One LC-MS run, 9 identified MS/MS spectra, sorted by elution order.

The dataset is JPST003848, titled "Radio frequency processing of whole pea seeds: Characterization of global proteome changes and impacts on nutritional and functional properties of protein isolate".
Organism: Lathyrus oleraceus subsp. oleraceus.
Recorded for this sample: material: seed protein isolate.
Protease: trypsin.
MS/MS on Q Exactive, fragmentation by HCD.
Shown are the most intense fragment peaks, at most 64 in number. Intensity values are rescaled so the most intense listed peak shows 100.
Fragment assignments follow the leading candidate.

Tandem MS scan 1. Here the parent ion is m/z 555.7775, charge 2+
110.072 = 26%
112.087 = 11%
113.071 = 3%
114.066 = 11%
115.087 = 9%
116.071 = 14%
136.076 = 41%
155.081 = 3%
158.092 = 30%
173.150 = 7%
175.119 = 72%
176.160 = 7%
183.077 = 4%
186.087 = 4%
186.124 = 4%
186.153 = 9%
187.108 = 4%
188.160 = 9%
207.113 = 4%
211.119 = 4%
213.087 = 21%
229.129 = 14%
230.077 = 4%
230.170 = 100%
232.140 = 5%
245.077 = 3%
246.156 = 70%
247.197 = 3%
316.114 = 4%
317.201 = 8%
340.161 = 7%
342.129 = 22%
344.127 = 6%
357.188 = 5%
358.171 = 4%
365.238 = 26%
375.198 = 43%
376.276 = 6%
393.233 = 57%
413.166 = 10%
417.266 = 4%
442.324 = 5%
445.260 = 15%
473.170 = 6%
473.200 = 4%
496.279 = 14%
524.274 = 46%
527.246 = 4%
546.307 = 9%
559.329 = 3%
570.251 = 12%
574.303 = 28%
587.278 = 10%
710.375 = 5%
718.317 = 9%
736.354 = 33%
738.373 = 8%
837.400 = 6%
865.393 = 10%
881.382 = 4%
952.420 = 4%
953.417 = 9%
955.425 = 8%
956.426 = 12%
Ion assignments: cleaved tag 230.170 | y1+ 175.119 | y2+ 246.156 | b1+ 393.233 | b2+ 524.274 | y3+ 375.198 | Y immonium 136.076 | b4+ 736.354 | y1-NH3+ 158.092 | a1+ 365.238 | PDE internal 342.129 | PD internal 213.087 | y2-NH3+ 229.129 | a2+ 496.279 | y5-NH3+ 570.251 | R-NH3 immonium 112.087 | y5+ 587.278 | b5+ 865.393 | PDEA internal 413.166 | y6+ 718.317 | a5+ 837.400 | MPDE internal 473.170 | MPD internal 344.127 | y3-H2O+ 357.188 | y4-NH3+ 473.200 | y3-NH3+ 358.171 | DEA internal 316.114 | DE internal 245.077
Top hit: (tmt)-YMPDEAR
Chance of being right: 98%

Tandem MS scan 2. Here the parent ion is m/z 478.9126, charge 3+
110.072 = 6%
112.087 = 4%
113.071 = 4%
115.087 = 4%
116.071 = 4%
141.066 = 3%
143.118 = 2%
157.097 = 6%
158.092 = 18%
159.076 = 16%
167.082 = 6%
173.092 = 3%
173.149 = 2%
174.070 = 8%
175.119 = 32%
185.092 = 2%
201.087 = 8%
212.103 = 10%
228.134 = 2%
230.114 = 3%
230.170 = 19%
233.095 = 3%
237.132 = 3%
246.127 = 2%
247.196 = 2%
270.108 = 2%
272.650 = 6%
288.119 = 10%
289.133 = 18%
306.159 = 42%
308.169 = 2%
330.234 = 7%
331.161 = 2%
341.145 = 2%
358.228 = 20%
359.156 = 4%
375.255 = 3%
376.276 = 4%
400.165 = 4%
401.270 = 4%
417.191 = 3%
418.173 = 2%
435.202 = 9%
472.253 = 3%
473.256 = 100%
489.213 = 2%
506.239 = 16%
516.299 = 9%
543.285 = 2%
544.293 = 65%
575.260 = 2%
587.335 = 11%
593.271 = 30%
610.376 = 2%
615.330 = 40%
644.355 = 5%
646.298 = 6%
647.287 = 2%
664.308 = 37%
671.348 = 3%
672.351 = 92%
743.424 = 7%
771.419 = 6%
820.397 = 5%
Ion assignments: b2+ 473.256 | b5+ 672.351 | b3+ 544.293 | y2+ 306.159 | b4+ 615.330 | y6+ 664.308 | y1+ 175.119 | y5+ 593.271 | b1+ 358.228 | cleaved tag 230.170 | y1-NH3+ 158.092 | y2-NH3+ 289.133 | AS internal 159.076 | y4+ 506.239 | a4+ 587.335 | ASA-H2O internal 212.103 | SAE internal 288.119 | y3+ 435.202 | a3+ 516.299 | AE internal 201.087 | a1+ 330.234 | a6+ 743.424 | b6+ 771.419 | GV internal 157.097 | y6-H2O+ 646.298 | a5+ 644.355 | y8+ 820.397 | R-NH3 immonium 112.087 | ASAE internal 359.156 | AS-H2O internal 141.066 | ASA internal 230.114 | y3-H2O+ 417.191 | AE-CO internal 173.092 | y3-NH3+ 418.173 | y5-H2O+ 575.260 | y4-NH3+ 489.213 | SAE-H2O internal 270.108 | AGV internal 228.134 | y6-NH3+ 647.287
Top hit: (tmt)-QDAAGVASAEMR
Chance of being right: 99%

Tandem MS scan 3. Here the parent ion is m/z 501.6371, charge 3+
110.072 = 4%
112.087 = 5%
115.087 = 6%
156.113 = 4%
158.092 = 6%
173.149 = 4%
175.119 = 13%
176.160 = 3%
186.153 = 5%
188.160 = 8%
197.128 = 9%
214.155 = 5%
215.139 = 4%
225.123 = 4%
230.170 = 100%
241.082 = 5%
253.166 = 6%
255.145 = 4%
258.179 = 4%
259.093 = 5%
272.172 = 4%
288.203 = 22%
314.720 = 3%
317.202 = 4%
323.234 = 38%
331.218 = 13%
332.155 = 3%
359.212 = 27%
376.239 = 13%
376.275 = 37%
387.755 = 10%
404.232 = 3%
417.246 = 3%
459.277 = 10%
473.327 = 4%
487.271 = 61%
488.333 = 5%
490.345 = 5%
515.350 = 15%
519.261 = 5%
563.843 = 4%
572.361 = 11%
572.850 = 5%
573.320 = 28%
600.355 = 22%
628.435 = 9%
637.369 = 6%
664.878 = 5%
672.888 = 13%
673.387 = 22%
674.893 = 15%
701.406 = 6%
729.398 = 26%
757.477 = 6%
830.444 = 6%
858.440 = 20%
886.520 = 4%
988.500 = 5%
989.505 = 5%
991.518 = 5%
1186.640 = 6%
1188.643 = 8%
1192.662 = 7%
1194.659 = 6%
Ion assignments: cleaved tag 230.170 | b2+ 487.271 | y3++ 323.234 | y1+ 376.275 | b1+ 359.212 | b4+ 729.398 | b3+ 600.355 | b5+ 858.440 | y2-NH3+ 515.350 | a1+ 331.218 | a3+ 572.361 | y4++ 387.755 | a2+ 459.277 | y3-NH3+ 628.435 | a5+ 830.444 | y4-NH3+ 757.477 | a4+ 701.406 | EE internal 259.093 | R-NH3 immonium 112.087 | EE-H2O internal 241.082 | y7++ 572.850 | y5-NH3+ 886.520 | y2-NH3++ 258.179 | y7-H2O++ 563.843 | y3-NH3++ 314.720
Top hit: (tmt)-EQIEELRK(tmt)
Chance of being right: 99%

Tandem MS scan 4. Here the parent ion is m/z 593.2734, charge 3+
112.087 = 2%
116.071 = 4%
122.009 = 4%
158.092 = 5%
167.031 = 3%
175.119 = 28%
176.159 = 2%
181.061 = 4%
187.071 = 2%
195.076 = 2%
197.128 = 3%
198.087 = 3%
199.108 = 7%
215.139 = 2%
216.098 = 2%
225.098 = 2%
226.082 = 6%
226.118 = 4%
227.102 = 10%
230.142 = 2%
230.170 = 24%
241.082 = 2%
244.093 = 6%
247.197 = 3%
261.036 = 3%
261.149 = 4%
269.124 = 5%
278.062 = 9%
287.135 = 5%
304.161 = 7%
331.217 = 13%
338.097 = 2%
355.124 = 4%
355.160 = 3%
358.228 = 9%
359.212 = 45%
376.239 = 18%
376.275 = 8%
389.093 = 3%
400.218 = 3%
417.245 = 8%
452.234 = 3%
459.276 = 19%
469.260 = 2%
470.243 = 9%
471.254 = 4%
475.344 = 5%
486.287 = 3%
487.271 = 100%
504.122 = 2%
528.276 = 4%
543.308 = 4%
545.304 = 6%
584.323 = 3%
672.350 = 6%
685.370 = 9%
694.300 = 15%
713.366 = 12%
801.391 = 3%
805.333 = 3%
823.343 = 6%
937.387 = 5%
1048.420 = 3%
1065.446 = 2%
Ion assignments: b2+ 487.271 | b1+ 359.212 | y1+ 175.119 | cleaved tag 230.170 | a2+ 459.276 | y5+ 694.300 | a1+ 331.217 | b4+ 713.366 | PE internal 227.102 | C[+45.9877]Q internal 278.062 | b2-NH3+ 470.243 | a4+ 685.370 | y3+ 417.245 | PE-CO internal 199.108 | y2+ 304.161 | NE-H2O internal 226.082 | y6+ 823.343 | y4+ 545.304 | NE internal 244.093 | y7+ 937.387 | y1-NH3+ 158.092 | y2-NH3+ 287.135 | y4-NH3+ 528.276 | QP internal 226.118 | y3-NH3+ 400.218 | y8-NH3+ 1048.420 | b3+ 584.323 | y6-H2O+ 805.333 | QPE internal 355.160 | NE-CO internal 216.098 | b2-H2O+ 469.260 | y8+ 1065.446 | R-NH3 immonium 112.087
Top hit: [+229.1629]-EQPEQNEC[+45.9877]QLER
Chance of being right: 90%

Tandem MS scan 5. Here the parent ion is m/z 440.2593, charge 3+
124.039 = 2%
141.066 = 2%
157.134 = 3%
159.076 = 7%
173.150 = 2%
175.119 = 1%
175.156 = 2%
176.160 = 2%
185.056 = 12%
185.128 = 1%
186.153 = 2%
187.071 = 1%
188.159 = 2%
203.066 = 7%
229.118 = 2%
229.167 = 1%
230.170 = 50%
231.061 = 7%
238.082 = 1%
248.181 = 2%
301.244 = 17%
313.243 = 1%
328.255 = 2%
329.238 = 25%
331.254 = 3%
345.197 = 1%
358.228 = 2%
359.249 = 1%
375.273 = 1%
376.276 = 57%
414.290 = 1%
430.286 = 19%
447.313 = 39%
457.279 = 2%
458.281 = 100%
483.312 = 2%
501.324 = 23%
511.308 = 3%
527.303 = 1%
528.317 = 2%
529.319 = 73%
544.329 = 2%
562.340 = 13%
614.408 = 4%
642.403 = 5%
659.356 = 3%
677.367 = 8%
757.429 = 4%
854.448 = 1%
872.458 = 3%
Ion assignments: b2+ 458.281 | b3+ 529.319 | y1+ 376.276 | cleaved tag 230.170 | y2+ 447.313 | b1+ 329.238 | a3+ 501.324 | a2+ 430.286 | a1+ 301.244 | y3+ 562.340 | y4+ 677.367 | DA-CO internal 159.076 | DD-CO internal 203.066 | DD internal 231.061 | b4+ 642.403 | b5+ 757.429 | a4+ 614.408 | b3-H2O+ 511.308 | b6+ 872.458 | AI-CO internal 157.134 | y4-H2O+ 659.356 | ID internal 229.118 | y3-H2O+ 544.329 | AI internal 185.128 | y1-NH3+ 359.249 | b6-H2O+ 854.448 | DA internal 187.071
Top hit: (tmt)-VEAIDDAK(tmt)
Chance of being right: 99%

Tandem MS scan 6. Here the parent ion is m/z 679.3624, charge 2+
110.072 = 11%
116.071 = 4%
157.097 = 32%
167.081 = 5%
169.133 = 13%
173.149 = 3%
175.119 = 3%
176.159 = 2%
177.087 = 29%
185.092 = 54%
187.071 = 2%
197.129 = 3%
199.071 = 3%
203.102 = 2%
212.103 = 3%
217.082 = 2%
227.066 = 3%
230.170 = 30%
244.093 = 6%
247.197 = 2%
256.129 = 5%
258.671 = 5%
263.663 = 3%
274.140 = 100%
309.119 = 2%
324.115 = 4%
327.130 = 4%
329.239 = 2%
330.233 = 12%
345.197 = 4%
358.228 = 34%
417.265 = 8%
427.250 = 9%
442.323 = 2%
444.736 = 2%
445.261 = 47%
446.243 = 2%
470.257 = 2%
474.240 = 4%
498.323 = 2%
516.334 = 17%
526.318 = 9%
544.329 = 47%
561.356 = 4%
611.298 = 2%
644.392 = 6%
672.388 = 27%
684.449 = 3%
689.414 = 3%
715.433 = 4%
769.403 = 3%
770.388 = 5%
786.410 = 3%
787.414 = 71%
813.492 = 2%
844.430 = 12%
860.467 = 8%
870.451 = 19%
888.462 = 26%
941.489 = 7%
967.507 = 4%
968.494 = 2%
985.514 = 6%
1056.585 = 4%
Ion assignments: y3+ 274.140 | b5+ 787.414 | PS internal 185.092 | b2+ 445.261 | b3+ 544.329 | b1+ 358.228 | PS-CO internal 157.097 | cleaved tag 230.170 | y2+ 177.087 | b4+ 672.388 | b6+ 888.462 | b6-H2O+ 870.451 | a3+ 516.334 | PV-CO internal 169.133 | a1+ 330.233 | b3-H2O+ 526.318 | b2-H2O+ 427.250 | a6+ 860.467 | a2+ 417.265 | a4+ 644.392 | b7+ 985.514 | QD internal 244.093 | y3-H2O+ 256.129 | b5-NH3+ 770.388 | PS-H2O internal 167.081 | b7-H2O+ 967.507 | b5-H2O+ 769.403 | DT-H2O internal 199.071 | PV internal 197.129 | y5+ 470.257 | DT internal 217.082 | b7-NH3+ 968.494
Top hit: (tmt)-QSVQDTPVPSA
Chance of being right: 99%

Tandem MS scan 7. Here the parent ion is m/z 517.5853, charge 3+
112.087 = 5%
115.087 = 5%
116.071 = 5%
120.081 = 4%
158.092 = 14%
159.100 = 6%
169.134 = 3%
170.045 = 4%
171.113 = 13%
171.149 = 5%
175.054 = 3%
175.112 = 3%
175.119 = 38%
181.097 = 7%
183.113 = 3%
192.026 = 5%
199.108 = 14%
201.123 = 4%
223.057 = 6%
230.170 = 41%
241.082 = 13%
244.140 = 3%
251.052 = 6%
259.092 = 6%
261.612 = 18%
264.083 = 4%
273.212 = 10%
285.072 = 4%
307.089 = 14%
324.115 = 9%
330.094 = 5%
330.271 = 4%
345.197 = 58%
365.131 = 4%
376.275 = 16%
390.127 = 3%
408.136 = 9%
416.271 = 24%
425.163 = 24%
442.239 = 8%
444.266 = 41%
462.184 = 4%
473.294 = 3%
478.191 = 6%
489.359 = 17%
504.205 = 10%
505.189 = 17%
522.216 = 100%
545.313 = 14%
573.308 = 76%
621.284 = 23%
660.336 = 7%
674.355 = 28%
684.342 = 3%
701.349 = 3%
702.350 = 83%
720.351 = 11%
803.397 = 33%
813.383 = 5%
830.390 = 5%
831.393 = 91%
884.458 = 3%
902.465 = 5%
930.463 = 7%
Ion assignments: y4+ 522.216 | b5+ 831.393 | b4+ 702.350 | b3+ 573.308 | b1+ 345.197 | b2+ 444.266 | cleaved tag 230.170 | y1+ 175.119 | a5+ 803.397 | a4+ 674.355 | y3+ 425.163 | a2+ 416.271 | y5+ 621.284 | y4++ 261.612 | y4-NH3+ 505.189 | y1-NH3+ 158.092 | y2-NH3+ 307.089 | a3+ 545.313 | PT internal 199.108 | PT-CO internal 171.113 | EE-H2O internal 241.082 | y6+ 720.351 | y4-H2O+ 504.205 | y2+ 324.115 | y3-NH3+ 408.136 | PT-H2O internal 181.097 | b6+ 930.463 | TC[+45.9877] internal 251.052 | EE internal 259.092 | TC[+45.9877]-CO internal 223.057 | a6+ 902.465 | R-NH3 immonium 112.087 | b5-H2O+ 813.383 | b4-H2O+ 684.342
Top hit: [+229.1629]-DVEEEVVPTC[+45.9877]R
Chance of being right: 90%

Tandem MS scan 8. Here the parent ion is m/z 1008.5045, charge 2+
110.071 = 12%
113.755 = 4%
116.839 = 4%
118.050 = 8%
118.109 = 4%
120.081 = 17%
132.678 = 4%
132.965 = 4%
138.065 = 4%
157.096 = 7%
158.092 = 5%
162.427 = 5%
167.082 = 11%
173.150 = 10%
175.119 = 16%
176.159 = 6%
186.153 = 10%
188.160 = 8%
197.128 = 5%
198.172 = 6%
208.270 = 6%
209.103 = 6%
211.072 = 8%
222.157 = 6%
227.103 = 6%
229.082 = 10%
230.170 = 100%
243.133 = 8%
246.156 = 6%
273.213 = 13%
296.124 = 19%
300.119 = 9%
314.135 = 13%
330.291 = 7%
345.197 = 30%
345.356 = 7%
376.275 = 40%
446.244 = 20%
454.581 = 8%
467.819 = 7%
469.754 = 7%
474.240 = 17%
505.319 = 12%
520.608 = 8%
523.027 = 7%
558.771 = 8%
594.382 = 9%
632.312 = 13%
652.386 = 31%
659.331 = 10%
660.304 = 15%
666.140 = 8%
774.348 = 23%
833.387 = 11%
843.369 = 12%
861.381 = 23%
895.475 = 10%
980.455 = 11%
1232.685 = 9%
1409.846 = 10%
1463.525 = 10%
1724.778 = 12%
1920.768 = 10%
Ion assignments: cleaved tag 230.170 | y1+ 376.275 | y3+ 652.386 | b1+ 345.197 | b5+ 774.348 | b6+ 861.381 | a2+ 446.244 | b2+ 474.240 | F immonium 120.081 | b4+ 660.304 | a4+ 632.312 | b6-H2O+ 843.369 | y2+ 505.319 | a6+ 833.387 | y5+ 895.475
Top hit: (tmt)-DEGENSFLQDFEK(tmt)
Chance of being right: 99%

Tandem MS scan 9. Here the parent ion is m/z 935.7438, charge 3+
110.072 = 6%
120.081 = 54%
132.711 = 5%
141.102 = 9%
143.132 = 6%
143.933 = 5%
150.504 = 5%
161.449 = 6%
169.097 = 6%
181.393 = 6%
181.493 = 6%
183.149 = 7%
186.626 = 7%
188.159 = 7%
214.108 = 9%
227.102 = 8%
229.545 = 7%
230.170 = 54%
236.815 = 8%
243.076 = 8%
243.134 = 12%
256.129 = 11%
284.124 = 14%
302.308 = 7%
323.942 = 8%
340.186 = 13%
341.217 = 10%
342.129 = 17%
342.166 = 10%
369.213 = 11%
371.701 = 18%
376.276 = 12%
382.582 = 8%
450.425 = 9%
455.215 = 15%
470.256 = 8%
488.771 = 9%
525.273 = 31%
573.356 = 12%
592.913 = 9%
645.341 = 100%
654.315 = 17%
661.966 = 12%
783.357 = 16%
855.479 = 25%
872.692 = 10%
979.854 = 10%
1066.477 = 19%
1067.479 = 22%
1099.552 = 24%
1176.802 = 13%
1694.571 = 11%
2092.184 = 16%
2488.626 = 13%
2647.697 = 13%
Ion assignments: b5+ 645.341 | F immonium 120.081 | cleaved tag 230.170 | y2+ 525.273 | b7+ 855.479 | b9+ 1099.552 | y7+ isotope 1067.479 | y7+ 1066.477 | y3+ 654.315 | y4+ 783.357 | DPLE internal 455.215 | PAD internal 284.124 | PLE internal 340.186 | y1+ 376.276
Top hit: [+229.1629]-VGSGDPLEDFC[+45.9877]ETNPADEEC[+45.9877]K[+229.1629]
Chance of being right: 90%